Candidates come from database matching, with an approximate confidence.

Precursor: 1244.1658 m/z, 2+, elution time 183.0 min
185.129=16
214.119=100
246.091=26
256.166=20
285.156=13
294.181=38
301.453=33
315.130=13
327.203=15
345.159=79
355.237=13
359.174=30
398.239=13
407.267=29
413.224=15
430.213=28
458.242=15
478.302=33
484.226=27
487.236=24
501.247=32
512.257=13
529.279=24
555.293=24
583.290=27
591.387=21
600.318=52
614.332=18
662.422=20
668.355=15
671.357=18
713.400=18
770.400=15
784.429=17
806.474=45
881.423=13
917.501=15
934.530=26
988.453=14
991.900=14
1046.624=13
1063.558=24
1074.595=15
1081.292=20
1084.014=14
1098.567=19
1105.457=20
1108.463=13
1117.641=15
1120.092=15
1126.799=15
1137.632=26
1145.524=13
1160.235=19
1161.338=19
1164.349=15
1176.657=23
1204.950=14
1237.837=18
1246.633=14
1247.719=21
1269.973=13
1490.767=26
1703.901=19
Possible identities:
1) VNMIAALANVDQALEQGSALALFK	99%
Modified residues: none
Elemental formula: C110H183N29O34S
Calculated monoisotopic mass: 2486.3203 Da
Matched intensity: 56%
Cleavages seen: 16 of 23
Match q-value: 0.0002
Precursor neutral mass: 2486.317 Da
Fragment assignments: internal IA at 185.129 | b2 at 214.119 | internal NM at 246.091 | internal IAA at 256.166 | internal ANV at 285.156 | y2 at 294.181 | internal DQA at 315.130 | internal AALA at 327.203 | b3 at 345.159 | internal NMI at 359.174 | internal LANV at 398.239 | y3 at 407.267 | internal NMIA at 430.213 | b4 at 458.242 | y4 at 478.302 | b5-NH3 at 512.257 | b5 at 529.279 | b6-NH3 at 583.290 | y5 at 591.387 | b6 at 600.318 | y6 at 662.422 | b7 at 713.400 | b8 at 784.429 | y8 at 806.474 | y9-NH3 at 917.501 | y9 at 934.530 | y11 at 1176.657 | y14 at 1490.767 | y16 at 1703.901

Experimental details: Material from Sus scrofa domesticus was analysed. The protease used was trypsin. Mass spectrometer Q Exactive HF, fragmentation HCD.